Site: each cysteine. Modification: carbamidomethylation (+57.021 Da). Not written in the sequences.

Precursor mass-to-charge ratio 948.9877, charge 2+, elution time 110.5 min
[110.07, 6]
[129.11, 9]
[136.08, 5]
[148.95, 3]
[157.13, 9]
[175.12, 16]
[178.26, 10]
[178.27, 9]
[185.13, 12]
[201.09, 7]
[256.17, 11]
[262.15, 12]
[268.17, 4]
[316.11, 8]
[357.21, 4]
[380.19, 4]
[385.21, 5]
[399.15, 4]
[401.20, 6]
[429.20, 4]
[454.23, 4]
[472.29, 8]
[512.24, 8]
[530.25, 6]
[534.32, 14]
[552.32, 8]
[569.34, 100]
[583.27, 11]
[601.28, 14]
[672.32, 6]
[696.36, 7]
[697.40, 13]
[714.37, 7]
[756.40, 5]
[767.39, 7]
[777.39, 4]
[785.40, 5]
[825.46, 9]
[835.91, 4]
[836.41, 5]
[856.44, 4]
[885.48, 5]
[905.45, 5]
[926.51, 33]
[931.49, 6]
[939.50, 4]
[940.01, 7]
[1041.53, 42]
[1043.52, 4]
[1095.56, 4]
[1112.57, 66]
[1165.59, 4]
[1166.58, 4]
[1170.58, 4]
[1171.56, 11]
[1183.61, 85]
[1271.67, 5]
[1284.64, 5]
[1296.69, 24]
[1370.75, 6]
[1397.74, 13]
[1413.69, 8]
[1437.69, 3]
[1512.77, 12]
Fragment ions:
| m/z | ion |
|---|---|
| 175.12 | y1+ |
| 262.15 | y2+ |
| 472.29 | y4+ |
| 569.34 | y5+ |
| 697.40 | y6+ |
| 825.46 | y7+ |
| 926.51 | y8+ |
| 1041.53 | y9+ |
| 1112.57 | y10+ |
| 1183.61 | y11+ |
| 1296.69 | y12+ |
| 1397.74 | y13+ |
| 1512.77 | y14+ |
| 185.13 | b2+ |
| 256.17 | b3+ |
| 385.21 | b4+ |
| 601.28 | b6+ |
| 714.37 | b7+ |
| 785.40 | b8+ |
| 856.44 | b9+ |
| 552.32 | y5-NH3+ |
| 1165.59 | y11-H2O+ |
| 1166.58 | y11-NH3+ |
| 583.27 | b6-H2O+ |
| 696.36 | b7-H2O+ |
| 767.39 | b8-H2O+ |
| 157.13 | a2+ |
| 357.21 | a4+ |
| 201.09 | AE internal |
| 316.11 | AED internal |
| 401.20 | DTLA internal |
| 429.20 | LAED internal |
Assignment: ALAEDTLAADTQQPPLSR [very strong]
Modified residues: none; Elemental formula: C80H133N23O30; Monoisotopic mass: 1895.9589 Da; Error: +1.0 ppm; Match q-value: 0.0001; Source protein: Probable arsenical pump membrane protein (RHE_CH00599, Q2KCM1)

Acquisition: Organism of origin: Rhizobium etli CFN 42. Conditions of this sample: strain: CFN42; material: free-living cells; setting: free-living culture; time: 6 h growth; medium: minimal medium with ammonium chloride and succinate. Peptides were generated by digestion with trypsin. Spectra from LTQ, fragmentation method HCD.